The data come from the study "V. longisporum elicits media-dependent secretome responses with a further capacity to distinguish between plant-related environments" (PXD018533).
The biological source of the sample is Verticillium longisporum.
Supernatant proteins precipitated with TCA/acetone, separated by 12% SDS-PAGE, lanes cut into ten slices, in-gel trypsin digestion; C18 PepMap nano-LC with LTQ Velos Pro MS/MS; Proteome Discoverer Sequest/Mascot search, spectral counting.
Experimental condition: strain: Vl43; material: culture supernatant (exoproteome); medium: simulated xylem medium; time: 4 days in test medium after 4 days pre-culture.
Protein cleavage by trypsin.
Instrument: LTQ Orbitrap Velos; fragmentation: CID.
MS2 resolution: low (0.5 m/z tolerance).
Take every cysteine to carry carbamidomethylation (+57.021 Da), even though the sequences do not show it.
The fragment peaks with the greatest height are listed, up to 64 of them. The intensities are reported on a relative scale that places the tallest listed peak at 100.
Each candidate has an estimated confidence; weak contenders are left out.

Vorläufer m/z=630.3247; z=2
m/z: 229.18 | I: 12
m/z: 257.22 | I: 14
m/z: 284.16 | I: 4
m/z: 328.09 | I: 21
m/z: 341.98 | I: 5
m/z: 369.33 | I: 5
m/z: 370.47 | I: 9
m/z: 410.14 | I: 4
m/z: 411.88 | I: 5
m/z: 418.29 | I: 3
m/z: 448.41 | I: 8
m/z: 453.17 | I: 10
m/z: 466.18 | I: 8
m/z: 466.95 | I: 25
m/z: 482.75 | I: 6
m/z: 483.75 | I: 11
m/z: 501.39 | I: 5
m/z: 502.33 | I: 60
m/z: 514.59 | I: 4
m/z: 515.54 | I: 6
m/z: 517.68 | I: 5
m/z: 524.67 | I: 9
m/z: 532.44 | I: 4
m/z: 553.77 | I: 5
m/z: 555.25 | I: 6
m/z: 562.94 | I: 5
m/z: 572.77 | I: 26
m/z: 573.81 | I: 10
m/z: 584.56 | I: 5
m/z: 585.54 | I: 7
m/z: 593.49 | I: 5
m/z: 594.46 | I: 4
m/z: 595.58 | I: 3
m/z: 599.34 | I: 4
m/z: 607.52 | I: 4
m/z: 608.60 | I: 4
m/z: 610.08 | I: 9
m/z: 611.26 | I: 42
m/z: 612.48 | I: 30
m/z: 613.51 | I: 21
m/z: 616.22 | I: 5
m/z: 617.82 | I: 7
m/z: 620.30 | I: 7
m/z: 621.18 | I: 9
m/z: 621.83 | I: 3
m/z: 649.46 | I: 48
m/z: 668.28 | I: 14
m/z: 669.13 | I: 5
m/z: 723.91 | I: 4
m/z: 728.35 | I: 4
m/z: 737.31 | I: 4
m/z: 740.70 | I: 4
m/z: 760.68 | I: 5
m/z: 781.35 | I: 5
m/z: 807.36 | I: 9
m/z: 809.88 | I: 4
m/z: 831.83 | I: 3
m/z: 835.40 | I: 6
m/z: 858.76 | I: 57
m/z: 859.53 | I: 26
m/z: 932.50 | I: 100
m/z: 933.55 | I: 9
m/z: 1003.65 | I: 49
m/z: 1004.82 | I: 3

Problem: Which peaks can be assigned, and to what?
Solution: 453.17 is y3 +RDY, 649.46 is y5 +PV, 835.40 is y6 +W, 932.50 is y7 +P, 466.95 is y7^2, 1003.65 is y8 +A, 502.33 is y8^2, 257.22 is b2 +IE[+14.0157], 328.09 is b3 +A, 611.26 is b5 +PW, 807.36 is b7 +PV, 229.18 is a2, 621.18 is prec-18^2, 933.55 is y7 isotope, 1004.82 is y8 isotope

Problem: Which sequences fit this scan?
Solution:
1. IE[+14.0157]APWPVRDY (probable)